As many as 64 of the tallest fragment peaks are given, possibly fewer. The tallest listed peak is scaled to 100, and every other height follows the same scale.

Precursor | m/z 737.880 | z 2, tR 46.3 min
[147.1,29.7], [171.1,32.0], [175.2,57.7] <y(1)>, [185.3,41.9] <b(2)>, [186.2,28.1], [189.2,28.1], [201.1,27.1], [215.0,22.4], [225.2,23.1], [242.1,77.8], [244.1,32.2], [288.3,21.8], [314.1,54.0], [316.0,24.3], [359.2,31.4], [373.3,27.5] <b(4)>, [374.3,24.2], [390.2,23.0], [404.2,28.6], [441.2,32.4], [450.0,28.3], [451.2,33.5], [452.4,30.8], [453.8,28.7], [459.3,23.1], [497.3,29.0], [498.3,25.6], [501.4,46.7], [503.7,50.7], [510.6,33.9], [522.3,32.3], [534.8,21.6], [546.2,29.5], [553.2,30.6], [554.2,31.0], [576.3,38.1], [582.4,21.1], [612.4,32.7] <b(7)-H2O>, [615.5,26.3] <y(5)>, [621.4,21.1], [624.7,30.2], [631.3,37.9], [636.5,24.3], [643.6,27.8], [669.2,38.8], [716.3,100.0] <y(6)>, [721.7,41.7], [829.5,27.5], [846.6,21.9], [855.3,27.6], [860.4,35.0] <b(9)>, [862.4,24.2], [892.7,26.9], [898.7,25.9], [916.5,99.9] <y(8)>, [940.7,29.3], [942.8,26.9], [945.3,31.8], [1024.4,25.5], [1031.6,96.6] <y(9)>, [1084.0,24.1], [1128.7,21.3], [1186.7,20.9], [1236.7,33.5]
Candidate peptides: {"LATSADAETIAQQR": "98%"}
Modifications: none
Calculated monoisotopic mass: 1473.7423 Da
Backbone bonds with an ion: 7 of 13
Protein: Acetyltransferase, putative (DR_0676, Q9RWJ2)
Location: 5-18
Observed mass: 1473.745 Da

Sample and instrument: Digestion protease: trypsin. MS2 fragmentation method: HCD. Fragments were measured at unit resolution, so match them within 0.5 m/z.